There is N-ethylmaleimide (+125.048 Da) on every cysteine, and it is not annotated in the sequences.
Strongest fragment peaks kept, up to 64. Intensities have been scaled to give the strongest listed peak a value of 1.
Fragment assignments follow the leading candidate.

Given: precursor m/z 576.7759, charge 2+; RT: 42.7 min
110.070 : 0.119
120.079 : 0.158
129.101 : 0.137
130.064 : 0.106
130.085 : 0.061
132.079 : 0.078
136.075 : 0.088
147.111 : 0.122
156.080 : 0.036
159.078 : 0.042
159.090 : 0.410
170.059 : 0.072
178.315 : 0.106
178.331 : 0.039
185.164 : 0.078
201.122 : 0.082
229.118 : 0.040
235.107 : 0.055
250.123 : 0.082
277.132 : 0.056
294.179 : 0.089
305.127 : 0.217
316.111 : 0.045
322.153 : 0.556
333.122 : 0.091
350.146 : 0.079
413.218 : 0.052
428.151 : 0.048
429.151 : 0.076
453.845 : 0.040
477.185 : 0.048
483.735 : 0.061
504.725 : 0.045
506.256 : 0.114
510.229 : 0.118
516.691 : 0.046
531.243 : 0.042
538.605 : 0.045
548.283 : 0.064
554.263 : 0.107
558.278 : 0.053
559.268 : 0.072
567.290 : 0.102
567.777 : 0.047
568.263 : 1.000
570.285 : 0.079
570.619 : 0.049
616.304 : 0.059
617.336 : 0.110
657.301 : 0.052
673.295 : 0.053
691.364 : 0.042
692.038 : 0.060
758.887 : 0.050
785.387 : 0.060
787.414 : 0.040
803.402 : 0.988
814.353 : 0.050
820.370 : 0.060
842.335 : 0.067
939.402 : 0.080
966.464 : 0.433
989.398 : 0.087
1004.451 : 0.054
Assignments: 147.111 (y1) | 294.179 (y2) | 617.336 (y5) | 803.402 (y7) | 966.464 (y8) | 483.735 (y8^2+) | 350.146 (b2) | 129.101 (y1-H2O) | 130.085 (y1-NH3) | 785.387 (y7-H2O) | 322.153 (a2) | 567.777 (precursor-H2O^2+) | 568.263 (precursor-NH3^2+) | 110.070 (immonium H) | 120.079 (immonium F) | 136.075 (immonium Y) | 159.090 (immonium W)
Possible sequences: {"WYGESHVFK": "near certain, 99%"}
Mods: none
Elemental formula: C56H73N13O14
Share of listed intensity explained: 59%
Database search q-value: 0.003
Cleavage: one end was not made by the enzyme

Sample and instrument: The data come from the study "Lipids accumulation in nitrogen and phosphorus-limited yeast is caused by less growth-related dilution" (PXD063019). Species in the dataset: Yarrowia lipolytica and Rhodotorula toruloides. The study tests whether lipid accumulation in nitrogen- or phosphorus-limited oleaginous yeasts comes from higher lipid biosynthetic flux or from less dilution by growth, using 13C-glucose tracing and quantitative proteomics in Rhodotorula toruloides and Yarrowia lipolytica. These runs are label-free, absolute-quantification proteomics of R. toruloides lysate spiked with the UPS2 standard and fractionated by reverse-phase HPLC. Experimental condition: strain: IFO0880; material: cells; method: label-free data-dependent acquisition, Orbitrap Fusion Lumos. The protease used was trypsin. The experiment used HCD for fragmentation.